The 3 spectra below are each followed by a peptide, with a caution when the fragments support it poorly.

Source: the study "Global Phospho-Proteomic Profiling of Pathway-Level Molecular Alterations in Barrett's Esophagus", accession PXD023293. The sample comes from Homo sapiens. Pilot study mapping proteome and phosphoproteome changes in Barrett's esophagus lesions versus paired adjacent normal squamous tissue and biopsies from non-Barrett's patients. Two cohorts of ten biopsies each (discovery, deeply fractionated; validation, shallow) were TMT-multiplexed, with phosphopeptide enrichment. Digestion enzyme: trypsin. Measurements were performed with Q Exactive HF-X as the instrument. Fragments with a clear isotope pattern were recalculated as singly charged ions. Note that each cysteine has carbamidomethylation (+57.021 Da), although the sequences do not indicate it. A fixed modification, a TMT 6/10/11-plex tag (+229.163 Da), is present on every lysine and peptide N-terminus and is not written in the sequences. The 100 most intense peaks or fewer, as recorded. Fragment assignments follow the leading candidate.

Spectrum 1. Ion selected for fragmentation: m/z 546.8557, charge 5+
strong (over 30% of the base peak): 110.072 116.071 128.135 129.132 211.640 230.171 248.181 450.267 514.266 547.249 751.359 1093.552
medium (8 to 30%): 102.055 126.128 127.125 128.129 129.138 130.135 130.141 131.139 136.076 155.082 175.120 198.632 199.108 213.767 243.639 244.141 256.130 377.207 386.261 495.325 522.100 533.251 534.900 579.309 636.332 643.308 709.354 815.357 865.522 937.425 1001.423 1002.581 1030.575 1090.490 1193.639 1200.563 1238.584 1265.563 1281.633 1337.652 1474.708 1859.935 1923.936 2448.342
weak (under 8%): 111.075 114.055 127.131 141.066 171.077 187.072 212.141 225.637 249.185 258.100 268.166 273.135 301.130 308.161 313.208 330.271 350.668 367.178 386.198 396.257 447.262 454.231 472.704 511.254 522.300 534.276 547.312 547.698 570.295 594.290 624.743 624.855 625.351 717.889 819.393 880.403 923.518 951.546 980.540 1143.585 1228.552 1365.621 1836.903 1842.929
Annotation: no ion series assigned
Suggested sequence: unknown

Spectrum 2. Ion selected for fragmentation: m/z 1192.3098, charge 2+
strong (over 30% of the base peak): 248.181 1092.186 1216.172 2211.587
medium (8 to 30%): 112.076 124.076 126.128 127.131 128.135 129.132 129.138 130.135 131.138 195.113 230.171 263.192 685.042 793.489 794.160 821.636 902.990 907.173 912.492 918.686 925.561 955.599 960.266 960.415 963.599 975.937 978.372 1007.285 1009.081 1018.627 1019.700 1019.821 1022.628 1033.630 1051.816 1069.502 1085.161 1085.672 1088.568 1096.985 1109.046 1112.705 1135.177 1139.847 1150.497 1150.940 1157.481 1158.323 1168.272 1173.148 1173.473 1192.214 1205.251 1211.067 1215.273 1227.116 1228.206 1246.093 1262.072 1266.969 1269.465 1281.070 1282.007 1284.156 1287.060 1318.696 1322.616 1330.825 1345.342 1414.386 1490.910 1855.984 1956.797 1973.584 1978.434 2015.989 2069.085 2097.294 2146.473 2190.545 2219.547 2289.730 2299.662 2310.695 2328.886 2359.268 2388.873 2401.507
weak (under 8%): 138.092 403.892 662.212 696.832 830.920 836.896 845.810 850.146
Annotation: no ion series assigned
Suggested sequence: no reliable match

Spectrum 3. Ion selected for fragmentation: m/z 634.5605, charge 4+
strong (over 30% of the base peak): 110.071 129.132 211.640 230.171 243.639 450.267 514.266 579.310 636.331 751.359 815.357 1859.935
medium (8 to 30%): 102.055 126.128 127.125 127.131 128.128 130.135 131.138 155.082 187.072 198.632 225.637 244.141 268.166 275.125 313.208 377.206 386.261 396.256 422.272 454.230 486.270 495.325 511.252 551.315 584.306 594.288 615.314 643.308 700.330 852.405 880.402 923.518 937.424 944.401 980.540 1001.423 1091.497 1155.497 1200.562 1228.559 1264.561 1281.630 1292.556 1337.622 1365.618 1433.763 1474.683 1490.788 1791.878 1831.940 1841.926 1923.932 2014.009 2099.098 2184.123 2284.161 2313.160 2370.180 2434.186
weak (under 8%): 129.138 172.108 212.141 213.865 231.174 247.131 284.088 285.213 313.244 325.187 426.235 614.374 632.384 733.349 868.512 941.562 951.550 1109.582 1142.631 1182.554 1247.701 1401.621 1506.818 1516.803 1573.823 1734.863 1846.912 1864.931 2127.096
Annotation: no ion series assigned
Suggested sequence: not identified